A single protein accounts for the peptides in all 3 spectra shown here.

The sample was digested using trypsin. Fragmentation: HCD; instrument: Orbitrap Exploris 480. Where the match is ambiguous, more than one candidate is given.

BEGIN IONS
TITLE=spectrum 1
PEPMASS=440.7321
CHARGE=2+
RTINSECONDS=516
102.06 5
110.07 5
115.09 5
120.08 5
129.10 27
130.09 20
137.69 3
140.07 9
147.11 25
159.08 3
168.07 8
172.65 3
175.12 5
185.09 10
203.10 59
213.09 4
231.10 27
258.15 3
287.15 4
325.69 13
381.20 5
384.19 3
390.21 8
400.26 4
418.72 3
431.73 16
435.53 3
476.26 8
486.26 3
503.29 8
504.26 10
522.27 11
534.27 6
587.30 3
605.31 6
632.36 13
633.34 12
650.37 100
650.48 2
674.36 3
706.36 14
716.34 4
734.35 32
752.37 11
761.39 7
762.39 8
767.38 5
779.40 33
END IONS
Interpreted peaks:
imm. E: 102.06
imm. F: 120.08
y1-H2O: 129.10
y1-NH3: 130.09
y1: 147.11
a2: 203.10
b2-H2O: 213.09
b2: 231.10
y2-H2O: 258.15
y5++: 325.69
y6-H2O++: 381.20
y6++: 390.21
parent-H2O++: 431.73
y4-NH3: 486.26
y4: 503.29
internal-EFRA: 504.26
b4: 534.27
b5-H2O: 587.30
b5: 605.31
y5-H2O: 632.36
y5-NH3: 633.34
y5: 650.37
a6: 706.36
b6-H2O: 716.34
b6: 734.35
y6-H2O: 761.39
y6-NH3: 762.39
y6: 779.40
Assignment: TEFRAEK (99%)

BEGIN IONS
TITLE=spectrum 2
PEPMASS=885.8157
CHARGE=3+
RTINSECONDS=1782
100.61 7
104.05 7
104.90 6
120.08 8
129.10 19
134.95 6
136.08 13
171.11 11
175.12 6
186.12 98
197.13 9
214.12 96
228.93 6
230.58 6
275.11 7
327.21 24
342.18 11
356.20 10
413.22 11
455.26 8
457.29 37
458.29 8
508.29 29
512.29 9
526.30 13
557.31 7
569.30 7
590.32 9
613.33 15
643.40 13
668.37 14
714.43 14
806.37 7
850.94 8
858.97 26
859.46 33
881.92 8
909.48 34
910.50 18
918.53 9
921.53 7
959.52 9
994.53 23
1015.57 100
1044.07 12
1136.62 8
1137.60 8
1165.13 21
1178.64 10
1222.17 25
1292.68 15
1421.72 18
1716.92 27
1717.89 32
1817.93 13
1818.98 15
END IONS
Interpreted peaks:
imm. F: 120.08
imm. Y: 136.08
internal-IG: 171.11
y1: 175.12
a2: 186.12
internal-PV: 197.13
b2: 214.12
b3: 327.21
internal-GGQV: 342.18
internal-IGGQ: 356.20
y4: 457.29
y10++: 508.29
b6: 569.30
y6: 643.40
b7: 668.37
y7: 714.43
y16++: 858.97
y17++: 909.48
y9: 918.53
b10-H2O: 921.53
y19++: 994.53
y10: 1015.57
y20++: 1044.07
y22++: 1136.62
y23++: 1165.13
y11: 1178.64
y12: 1292.68
y13: 1421.72
y16: 1716.92
y17: 1817.93
Assignment: NVIGGQVAVTPVVENYPGFASVPGKR (99%)

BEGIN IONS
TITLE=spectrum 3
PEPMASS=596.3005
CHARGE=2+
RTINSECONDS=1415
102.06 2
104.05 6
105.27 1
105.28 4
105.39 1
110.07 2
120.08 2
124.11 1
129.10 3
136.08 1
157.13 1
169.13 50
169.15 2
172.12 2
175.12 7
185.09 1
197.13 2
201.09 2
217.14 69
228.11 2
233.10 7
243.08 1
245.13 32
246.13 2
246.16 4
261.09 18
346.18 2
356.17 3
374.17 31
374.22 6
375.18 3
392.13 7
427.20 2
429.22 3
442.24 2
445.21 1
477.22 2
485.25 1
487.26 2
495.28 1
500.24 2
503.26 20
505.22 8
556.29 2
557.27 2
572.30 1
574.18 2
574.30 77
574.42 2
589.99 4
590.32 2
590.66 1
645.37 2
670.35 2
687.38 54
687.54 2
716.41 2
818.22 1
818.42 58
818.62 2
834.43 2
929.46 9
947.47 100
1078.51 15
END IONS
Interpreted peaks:
imm. E: 102.06
imm. M: 104.05
y1: 175.12
internal-AE: 201.09
a2: 217.14
internal-ME-CO: 233.10
internal-ME-H2O: 243.08
b2: 245.13
y2: 246.16
internal-ME: 261.09
a3: 346.18
b3-H2O: 356.17
y3: 374.22
internal-MEM: 392.13
internal-EMIA: 445.21
a4: 477.22
y4-H2O: 485.25
y4: 503.26
b4: 505.22
y5-H2O: 556.29
y5-NH3: 557.27
y5: 574.30
y6-NH3: 670.35
y6: 687.38
y7: 818.42
y8-H2O: 929.46
y8: 947.47
y9: 1078.51
Assignment: LMEMIAEQAR (99%)

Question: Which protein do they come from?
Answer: Thioredoxin reductase (C3Y92_14245, A0A4P6HQA0, Solidesulfovibrio carbinolicus).

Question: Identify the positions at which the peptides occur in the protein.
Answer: NVIGGQVAVTPVVENYPGFASVPGKR (291-316), LMEMIAEQAR (317-326), TEFRAEK (430-436).

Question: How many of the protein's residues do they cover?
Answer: Sequence coverage is 8% (43 of 566 residues).